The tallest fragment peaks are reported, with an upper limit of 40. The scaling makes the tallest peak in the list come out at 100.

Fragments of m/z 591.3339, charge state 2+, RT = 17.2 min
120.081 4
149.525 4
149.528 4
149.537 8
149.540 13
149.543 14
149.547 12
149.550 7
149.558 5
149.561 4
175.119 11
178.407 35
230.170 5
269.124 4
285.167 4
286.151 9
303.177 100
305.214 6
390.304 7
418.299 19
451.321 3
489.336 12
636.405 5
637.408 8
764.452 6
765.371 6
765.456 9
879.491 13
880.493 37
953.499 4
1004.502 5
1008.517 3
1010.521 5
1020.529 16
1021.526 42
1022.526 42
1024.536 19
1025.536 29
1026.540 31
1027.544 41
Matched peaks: immonium F = 120.081, y(1) = 175.119, y(2)-H2O = 285.167, y(2)-NH3 = 286.151, y(2) = 303.177, intact tag = 305.214, a(1) = 390.304, b(1) = 418.299, b(2) = 489.336, b(3) = 636.405, b(5) = 879.491
Best hit: (+304.21)-LAFQDQR
Confidence in the match: near certain
PTMs: a TMTpro tag on the N-terminus; Chemical formula: C46[13C]7H85N13[15N]2O15; Monoisotopic mass: 1180.6525 Da; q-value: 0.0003; From protein: Fascin (FSCN1, Q16658); Residues: 179-185; Species: Homo sapiens; Measured neutral mass: 1180.653 Da; Peptide ends: one end was not made by the enzyme; Order taken from the database: Q4-D5

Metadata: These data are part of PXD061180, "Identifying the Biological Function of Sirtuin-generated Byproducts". The material is from Homo sapiens. Experimental condition: strain: HCT116; material: cell lysate; extract: soluble fraction after 48-58 °C heat gradient; multiplexed treatments: water control, O-acetyl-ADP-ribose, ADP-ribose, nicotinamide, NAD, AMP (1 mM each). The digestion used trypsin. Mass spectrometer Orbitrap Fusion Lumos, fragmentation HCD.